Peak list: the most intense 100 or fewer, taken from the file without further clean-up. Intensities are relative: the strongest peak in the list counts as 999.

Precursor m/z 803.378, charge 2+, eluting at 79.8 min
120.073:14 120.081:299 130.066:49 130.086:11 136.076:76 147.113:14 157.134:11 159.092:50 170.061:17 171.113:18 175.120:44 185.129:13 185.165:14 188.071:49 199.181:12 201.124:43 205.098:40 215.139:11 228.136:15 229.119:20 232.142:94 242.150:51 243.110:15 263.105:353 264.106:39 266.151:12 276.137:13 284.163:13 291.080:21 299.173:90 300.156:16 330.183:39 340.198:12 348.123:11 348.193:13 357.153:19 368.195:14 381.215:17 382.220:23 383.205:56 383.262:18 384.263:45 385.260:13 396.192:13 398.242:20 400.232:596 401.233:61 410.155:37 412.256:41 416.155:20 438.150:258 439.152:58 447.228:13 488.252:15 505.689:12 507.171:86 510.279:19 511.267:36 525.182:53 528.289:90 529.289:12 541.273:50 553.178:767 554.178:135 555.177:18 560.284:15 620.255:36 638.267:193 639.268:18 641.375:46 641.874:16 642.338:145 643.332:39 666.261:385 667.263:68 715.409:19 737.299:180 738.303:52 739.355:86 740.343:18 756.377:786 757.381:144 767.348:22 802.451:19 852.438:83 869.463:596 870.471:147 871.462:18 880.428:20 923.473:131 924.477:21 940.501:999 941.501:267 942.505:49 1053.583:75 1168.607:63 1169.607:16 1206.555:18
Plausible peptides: {"C[Pyro-carbamidomethyl]FFDIAINNQPAGR": "75%", "other": "25%"}
Measured neutral mass: 1604.741 Da
Peak identities: y9 at 940.50, y7 at 756.38, b4 at 553.18, y4 at 400.23, y8 at 869.46, b5 at 666.26, FD internal at 263.11, imm(F) at 120.08, y9 13C at 941.50, b3 at 438.15, a5 at 638.27, b6 at 737.30, y8 13C at 870.47, y6 at 642.34, y7 13C at 757.38, b4 13C at 554.18, y9-17 at 923.47, y2 at 232.14, AIN internal at 299.17, y5 at 528.29, y7-17 at 739.36, y8-17 at 852.44, y10 at 1053.58, b5 13C at 667.26, y11 at 1168.61, y4 13C at 401.23, b3 13C at 439.15, y4-17 at 383.21, a4 at 525.18, b6 13C at 738.30, y9 13C2 at 942.51, y1 at 175.12, DI-28 internal at 201.12, IAIN internal at 412.26, FD internal 13C at 264.11, a3 at 410.16, y5-17 at 511.27, y4-18 at 382.22, y9-17 13C at 924.48, b2 at 291.08, DI internal at 229.12, NNQ internal at 357.15, a5 13C at 639.27, b4 13C2 at 555.18, y11 13C at 1169.61, DIA internal at 300.16, NQ internal at 243.11, IN internal at 228.14, IA internal at 185.13, FDIA internal at 447.23, y5 13C at 529.29, IA-28 internal at 157.13

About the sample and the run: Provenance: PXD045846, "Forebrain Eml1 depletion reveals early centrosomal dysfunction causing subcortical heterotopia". Sampled organism(s): Mus musculus. Conditions of this sample: strain: Neuro2A; material: cells; genotype: BioID-EML1 wild type; treatment: biotin; dose: 0.05 mM; extract: streptavidin pull-down of biotinylated proteins. The protease here was trypsin. The peptide ions were fragmented by HCD; the mass spectrometer was Q Exactive.